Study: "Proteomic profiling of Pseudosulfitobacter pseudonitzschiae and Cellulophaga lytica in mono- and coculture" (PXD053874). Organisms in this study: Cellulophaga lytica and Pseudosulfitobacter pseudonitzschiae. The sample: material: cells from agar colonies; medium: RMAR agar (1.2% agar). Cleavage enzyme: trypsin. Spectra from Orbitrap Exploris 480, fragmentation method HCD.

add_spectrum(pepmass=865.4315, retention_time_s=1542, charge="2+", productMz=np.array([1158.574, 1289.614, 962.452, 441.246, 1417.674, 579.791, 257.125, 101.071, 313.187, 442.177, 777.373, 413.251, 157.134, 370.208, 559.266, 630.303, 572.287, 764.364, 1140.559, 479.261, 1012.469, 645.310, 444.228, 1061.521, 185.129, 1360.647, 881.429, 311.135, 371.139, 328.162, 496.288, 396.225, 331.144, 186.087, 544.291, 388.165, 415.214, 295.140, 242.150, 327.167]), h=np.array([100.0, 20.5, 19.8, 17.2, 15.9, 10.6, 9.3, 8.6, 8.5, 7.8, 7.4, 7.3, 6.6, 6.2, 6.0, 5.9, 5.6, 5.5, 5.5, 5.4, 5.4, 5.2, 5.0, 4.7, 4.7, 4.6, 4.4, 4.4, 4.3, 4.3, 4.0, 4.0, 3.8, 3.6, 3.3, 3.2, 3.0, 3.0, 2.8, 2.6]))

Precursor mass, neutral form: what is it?
It comes to 1728.848 Da, via (m/z − 1.00728) × 2.

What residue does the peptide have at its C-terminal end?
K, lysine.

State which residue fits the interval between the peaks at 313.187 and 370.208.
The gap equals 57.021 and corresponds to glycine (G), which has a residue mass of 57.021.

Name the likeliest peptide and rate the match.
ALQGAMPVGQFAGSHMK
Match confidence: confident

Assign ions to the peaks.
101.071 immonium Q
157.134 a2
185.129 b2
186.087 QG internal
242.150 LQ internal
257.125 QGA internal
313.187 b3
370.208 b4
388.165 QGAM internal
413.251 a5
415.214 y3
441.246 b5
544.291 a6
559.266 y5
572.287 b6
579.791 y11^2+
630.303 y6
645.310 y12^2+
764.364 y15-H2O^2+
777.373 y7
962.452 y9
1061.521 y10
1140.559 y11-H2O
1158.574 y11
1289.614 y12
1360.647 y13
1417.674 y14